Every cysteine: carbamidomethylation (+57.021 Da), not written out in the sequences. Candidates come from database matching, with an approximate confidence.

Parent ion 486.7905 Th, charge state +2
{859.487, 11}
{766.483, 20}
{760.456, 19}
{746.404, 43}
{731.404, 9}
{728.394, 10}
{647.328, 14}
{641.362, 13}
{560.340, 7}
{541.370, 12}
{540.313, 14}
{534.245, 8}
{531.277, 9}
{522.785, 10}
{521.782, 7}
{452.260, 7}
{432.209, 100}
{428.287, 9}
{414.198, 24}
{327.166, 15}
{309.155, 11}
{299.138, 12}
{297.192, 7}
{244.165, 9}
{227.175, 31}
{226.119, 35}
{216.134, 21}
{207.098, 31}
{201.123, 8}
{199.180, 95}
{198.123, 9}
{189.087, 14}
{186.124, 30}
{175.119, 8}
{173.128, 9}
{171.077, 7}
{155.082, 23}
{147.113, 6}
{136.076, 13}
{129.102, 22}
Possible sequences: {"ILSKVPGATS": "99%"}
Chemical formula: C43H77N11O14; Calculated mass: 971.5651 Da; Precursor error: +1.3 ppm; Matched intensity: 71%; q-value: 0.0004; Organism: Mytilus galloprovincialis; Neutral mass: 971.566 Da; Order not shown by the fragments: S3-K4, P6-A8, T9-S10
Labelled peaks: 155.082 (int. PG), 173.128 (int. LS-CO), 189.087 (y2-H2O), 198.123 (int. SK-H2O), 199.180 (a2), 201.123 (int. LS), 207.098 (y2), 216.134 (int. SK), 226.119 (int. PGA), 227.175 (b2), 327.166 (int. PGAT), 414.198 (y5-H2O), 428.287 (int. LSKV), 432.209 (y5), 531.277 (y6), 541.370 (b5), 641.362 (y7-H2O), 728.394 (y8-H2O), 746.404 (y8), 766.483 (b8), 859.487 (y9)

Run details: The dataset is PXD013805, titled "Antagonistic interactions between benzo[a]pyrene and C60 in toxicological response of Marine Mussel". Sample organism: Mytilus galloprovincialis. Recorded for this sample: material: digestive gland. Proteolysis: trypsin. Spectra from LTQ Orbitrap Velos.